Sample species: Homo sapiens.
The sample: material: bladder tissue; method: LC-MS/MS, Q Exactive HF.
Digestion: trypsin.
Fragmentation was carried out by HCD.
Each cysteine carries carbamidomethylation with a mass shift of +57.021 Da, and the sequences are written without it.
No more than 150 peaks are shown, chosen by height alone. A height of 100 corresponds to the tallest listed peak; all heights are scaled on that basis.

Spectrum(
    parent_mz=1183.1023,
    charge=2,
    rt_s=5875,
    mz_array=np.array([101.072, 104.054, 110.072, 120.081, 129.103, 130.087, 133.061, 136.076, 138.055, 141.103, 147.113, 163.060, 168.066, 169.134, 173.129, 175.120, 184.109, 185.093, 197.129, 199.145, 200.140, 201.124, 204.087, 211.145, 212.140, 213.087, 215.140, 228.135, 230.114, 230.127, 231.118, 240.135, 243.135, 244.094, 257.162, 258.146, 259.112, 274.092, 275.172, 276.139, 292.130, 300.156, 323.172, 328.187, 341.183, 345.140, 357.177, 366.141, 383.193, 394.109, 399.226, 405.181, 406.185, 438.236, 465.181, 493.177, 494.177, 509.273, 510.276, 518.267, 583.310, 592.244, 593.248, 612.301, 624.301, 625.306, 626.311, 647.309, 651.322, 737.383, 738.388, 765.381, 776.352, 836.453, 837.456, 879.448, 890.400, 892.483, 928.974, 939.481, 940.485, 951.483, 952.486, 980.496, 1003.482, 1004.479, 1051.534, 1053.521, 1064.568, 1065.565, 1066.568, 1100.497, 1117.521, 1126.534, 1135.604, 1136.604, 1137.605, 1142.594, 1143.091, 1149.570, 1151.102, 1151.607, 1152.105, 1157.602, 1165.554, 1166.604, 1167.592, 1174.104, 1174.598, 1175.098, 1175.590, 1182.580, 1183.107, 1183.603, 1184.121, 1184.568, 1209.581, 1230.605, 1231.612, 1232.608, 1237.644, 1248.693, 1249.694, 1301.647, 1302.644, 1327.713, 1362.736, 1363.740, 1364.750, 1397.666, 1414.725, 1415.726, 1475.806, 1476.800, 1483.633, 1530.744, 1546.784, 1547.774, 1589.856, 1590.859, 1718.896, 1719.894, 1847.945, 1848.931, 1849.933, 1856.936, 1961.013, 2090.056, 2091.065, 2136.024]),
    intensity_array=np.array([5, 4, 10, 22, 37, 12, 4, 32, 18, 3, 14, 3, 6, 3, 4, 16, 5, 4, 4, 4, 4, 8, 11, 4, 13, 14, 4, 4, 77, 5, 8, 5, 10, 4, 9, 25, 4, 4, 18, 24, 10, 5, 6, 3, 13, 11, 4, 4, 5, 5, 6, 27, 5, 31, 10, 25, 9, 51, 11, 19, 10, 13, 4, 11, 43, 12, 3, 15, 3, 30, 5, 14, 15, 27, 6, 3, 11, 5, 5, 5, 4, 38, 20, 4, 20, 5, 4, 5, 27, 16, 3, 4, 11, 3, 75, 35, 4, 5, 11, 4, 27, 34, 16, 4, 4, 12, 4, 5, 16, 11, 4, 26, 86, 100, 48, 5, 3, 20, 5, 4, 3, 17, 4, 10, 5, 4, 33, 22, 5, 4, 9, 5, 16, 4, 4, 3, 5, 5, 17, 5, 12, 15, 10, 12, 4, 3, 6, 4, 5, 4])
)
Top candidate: M(+15.99)KELEENLNIAIDVIDAYQK
ID confidence: high, 99%
Modifications: oxidation on M1
Formula: C103H169N25O36S
Calculated monoisotopic mass: 2364.1883 Da
Precursor error: +0.7 ppm
Bond coverage: 18 of 19
Protein: Ataxin-10 (ATXN10, Q9UBB4)
Location: 190-209
Fragment ions:
m/z 147.113: y1+
m/z 275.172: y2+
m/z 438.236: y3+
m/z 509.273: y4+
m/z 624.301: y5+
m/z 737.383: y6+
m/z 836.453: y7+
m/z 951.483: y8+
m/z 1064.568: y9+
m/z 1135.604: y10+
m/z 1248.693: y11+
m/z 1362.736: y12+
m/z 1475.806: y13+
m/z 1589.856: y14+
m/z 1718.896: y15+
m/z 1847.945: y16+
m/z 1961.013: y17+
m/z 2090.056: y18+
m/z 276.139: b2+
m/z 405.181: b3+
m/z 518.267: b4+
m/z 647.309: b5+
m/z 776.352: b6+
m/z 890.400: b7+
m/z 1003.482: b8+
m/z 1117.521: b9+
m/z 1230.605: b10+
m/z 1301.647: b11+
m/z 651.322: b11++
m/z 1414.725: b12+
m/z 765.381: b13++
m/z 1856.936: b16+
m/z 928.974: b16++
m/z 129.103: y1-H2O+
m/z 130.087: y1-NH3+
m/z 257.162: y2-H2O+
m/z 258.146: y2-NH3+
m/z 212.140: b2-CH4SO+
m/z 259.112: b2-NH3+
m/z 341.183: b3-CH4SO+
m/z 583.310: b5-CH4SO+
m/z 939.481: b8-CH4SO+
m/z 1053.521: b9-CH4SO+
m/z 1100.497: b9-NH3+
m/z 1166.604: b10-CH4SO+
m/z 1237.644: b11-CH4SO+
m/z 1151.102: prec-CH4SO++
m/z 1174.104: prec-H2O++
m/z 1174.598: prec-NH3++
m/z 1183.107: prec++
m/z 200.140: int(NL-CO)
m/z 215.140: int(EL-CO)
m/z 228.135: int(NL)
m/z 243.135: int(EL)
m/z 244.094: int(EN)
m/z 292.130: int(YQ)
m/z 300.156: int(AID)
m/z 328.187: int(IDV)
m/z 357.177: int(ENL)
m/z 399.226: int(AIDV)
m/z 101.072: Q immonium
m/z 104.054: M immonium
m/z 136.076: Y immonium
m/z 406.185: b3+ isotope
m/z 510.276: y4+ isotope
m/z 625.306: y5+ isotope
m/z 626.311: y5+ 2nd isotope
m/z 738.388: y6+ isotope
m/z 837.456: y7+ isotope
m/z 940.485: b8-CH4SO+ isotope
m/z 952.486: y8+ isotope
m/z 1004.479: b8+ isotope
m/z 1065.565: y9+ isotope
m/z 1066.568: y9+ 2nd isotope
m/z 1136.604: y10+ isotope
m/z 1137.605: y10+ 2nd isotope
m/z 1151.607: prec-CH4SO++ isotope
m/z 1152.105: prec-CH4SO++ 2nd isotope
m/z 1175.098: prec-NH3++ isotope
m/z 1175.590: prec-NH3++ 2nd isotope
m/z 1183.603: prec++ isotope
m/z 1231.612: b10+ isotope
m/z 1232.608: b10+ 2nd isotope
m/z 1249.694: y11+ isotope
m/z 1302.644: b11+ isotope
m/z 1363.740: y12+ isotope
m/z 1364.750: y12+ 2nd isotope
m/z 1415.726: b12+ isotope
m/z 1476.800: y13+ isotope
m/z 1590.859: y14+ isotope
m/z 1719.894: y15+ isotope
m/z 2091.065: y18+ isotope